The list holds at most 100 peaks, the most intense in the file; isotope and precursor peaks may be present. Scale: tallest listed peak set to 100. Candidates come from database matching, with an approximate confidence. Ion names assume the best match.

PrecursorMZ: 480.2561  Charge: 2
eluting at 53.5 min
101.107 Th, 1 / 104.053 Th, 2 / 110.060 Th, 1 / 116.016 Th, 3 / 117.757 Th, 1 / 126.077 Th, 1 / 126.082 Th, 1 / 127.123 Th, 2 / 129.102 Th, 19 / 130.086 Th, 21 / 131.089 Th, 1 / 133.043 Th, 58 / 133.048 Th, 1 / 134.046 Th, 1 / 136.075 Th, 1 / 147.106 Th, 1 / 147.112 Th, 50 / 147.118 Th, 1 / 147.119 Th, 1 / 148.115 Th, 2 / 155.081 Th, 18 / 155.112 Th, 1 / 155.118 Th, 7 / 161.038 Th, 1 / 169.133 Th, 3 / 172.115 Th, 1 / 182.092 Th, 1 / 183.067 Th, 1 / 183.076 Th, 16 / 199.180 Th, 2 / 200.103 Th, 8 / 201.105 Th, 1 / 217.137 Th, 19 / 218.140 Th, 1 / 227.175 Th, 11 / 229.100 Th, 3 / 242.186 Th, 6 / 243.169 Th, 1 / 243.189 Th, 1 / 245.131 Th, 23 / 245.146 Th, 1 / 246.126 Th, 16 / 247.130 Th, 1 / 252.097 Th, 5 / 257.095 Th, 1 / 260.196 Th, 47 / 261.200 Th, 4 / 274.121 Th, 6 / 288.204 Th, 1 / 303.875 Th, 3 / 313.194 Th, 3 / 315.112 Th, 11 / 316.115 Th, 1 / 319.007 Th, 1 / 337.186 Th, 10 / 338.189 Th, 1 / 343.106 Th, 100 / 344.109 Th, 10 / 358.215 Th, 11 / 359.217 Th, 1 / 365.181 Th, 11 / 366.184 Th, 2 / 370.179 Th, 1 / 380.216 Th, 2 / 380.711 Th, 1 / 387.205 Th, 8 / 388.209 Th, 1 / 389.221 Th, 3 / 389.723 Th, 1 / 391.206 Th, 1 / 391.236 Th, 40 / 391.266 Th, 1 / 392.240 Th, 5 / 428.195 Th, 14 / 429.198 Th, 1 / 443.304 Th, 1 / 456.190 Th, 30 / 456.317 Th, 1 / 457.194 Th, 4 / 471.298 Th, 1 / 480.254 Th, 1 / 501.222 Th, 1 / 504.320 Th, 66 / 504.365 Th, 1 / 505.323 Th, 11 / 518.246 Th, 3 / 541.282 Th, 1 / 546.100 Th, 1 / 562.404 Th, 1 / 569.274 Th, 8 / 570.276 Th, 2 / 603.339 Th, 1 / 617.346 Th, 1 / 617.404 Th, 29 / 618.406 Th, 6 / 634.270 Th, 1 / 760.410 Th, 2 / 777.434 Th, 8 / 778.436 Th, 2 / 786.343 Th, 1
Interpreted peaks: immonium K at 101.107, immonium M at 104.053, y1-H2O at 129.102, y1-NH3 at 130.086, y1-NH3 iso1 at 131.089, immonium C(cam) at 133.043, immonium C(cam) iso1 at 134.046, y1 at 147.112, y1 iso1 at 148.115, a2 at 155.081, b2 at 183.076, internal IL-CO at 199.180, internal LM-CO at 217.137, internal LM-CO iso1 at 218.140, internal IL at 227.175, y2-H2O at 242.186, y2-NH3 at 243.169, y2-H2O iso1 at 243.189, internal LM at 245.131, internal C(+57.02)I-CO at 246.126, internal C(+57.02)I-CO iso1 at 247.130, y2 at 260.196, y2 iso1 at 261.200, internal C(+57.02)I at 274.121, a3 at 315.112, a3 iso1 at 316.115, b3 at 343.106, b3 iso1 at 344.109, internal ILM at 358.215, internal ILM iso1 at 359.217, y6-NH3 2+ at 380.711, internal C(+57.02)IL at 387.205, internal C(+57.02)IL iso1 at 388.209, y6 2+ at 389.221, y6 2+ iso1 at 389.723, y3 at 391.236, y3 iso1 at 392.240, a4 at 428.195, a4 iso1 at 429.198, b4 at 456.190, b4 iso1 at 457.194, internal ILMI at 471.298, precursor 2+ at 480.254, y4 at 504.320, y4 iso1 at 505.323, internal C(+57.02)ILM at 518.246, a5 at 541.282, b5 at 569.274, b5 iso1 at 570.276, y5 at 617.404, y5 iso1 at 618.406, y6-NH3 at 760.410, y6 at 777.434, y6 iso1 at 778.436
Best hit: (-17.03)-QAC(+57.02)ILMIK, 0.99
Modifications: cyclisation to pyroglutamate on the N-terminus and carbamidomethylation on C3; Formula: C42H74N10O11S2; Precursor mass error: -0.4 ppm; Intensity explained: 90%; Bonds covered: 6 of 7; Protein match: Myosin-11 (MYH11, P35749); Protein positions: 745-752; Species: Homo sapiens; Order not fixed by the main ion series: Q1-A2

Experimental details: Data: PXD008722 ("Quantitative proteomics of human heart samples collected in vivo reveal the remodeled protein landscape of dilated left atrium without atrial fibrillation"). Sample: Homo sapiens. Sample conditions: material: right atrium biopsy; clinical group: mitral valve regurgitation; fraction: 12. Protease used: trypsin. Instrument: Q Exactive, HCD.